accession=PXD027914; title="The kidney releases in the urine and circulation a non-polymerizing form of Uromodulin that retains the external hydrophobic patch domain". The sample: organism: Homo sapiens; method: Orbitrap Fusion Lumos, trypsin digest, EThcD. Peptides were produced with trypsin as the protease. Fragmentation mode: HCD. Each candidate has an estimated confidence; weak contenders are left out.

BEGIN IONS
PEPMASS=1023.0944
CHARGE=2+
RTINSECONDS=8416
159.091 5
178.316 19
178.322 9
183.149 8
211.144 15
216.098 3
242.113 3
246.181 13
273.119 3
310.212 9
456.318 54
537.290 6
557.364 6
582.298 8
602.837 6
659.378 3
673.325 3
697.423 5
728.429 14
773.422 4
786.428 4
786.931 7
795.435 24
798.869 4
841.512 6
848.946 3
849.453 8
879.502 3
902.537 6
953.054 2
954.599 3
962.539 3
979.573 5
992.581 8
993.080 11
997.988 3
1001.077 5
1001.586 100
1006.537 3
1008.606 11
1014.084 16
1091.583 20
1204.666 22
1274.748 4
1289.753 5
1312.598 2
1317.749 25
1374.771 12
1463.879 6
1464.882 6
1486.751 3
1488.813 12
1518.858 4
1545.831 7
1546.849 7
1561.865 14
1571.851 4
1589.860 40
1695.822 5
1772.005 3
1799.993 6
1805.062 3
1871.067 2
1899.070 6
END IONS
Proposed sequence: (+43.01)-PTPSRPAVLELIGNTPLVK - 0.80; alternatively something else - 0.20
Peak labels: [(183.149, "PL-CO internal"), (211.144, "PL internal"), (216.098, "NT internal"), (242.113, "b2+"), (246.181, "y2+"), (273.119, "GNT internal"), (310.212, "PLV internal"), (456.318, "y4+"), (537.290, "b10-H2O++"), (557.364, "y5+"), (582.298, "b5+"), (602.837, "b11++"), (659.378, "b12++"), (728.429, "y7+"), (786.428, "b15-H2O++"), (786.931, "b15-H2O++ iso1"), (795.435, "b15++"), (841.512, "y8+"), (849.453, "b8+"), (902.537, "y17++"), (953.054, "y18++"), (954.599, "y9+"), (962.539, "b9+"), (1014.084, "prec-H2O++"), (1091.583, "b10+"), (1204.666, "b11+"), (1289.753, "a12+"), (1317.749, "b12+"), (1374.771, "b13+"), (1463.879, "y14+"), (1464.882, "y14+ iso1"), (1488.813, "b14+"), (1561.865, "a15+"), (1571.851, "b15-H2O+"), (1589.860, "b15+"), (1772.005, "a17+"), (1799.993, "b17+"), (1871.067, "a18+"), (1899.070, "b18+")]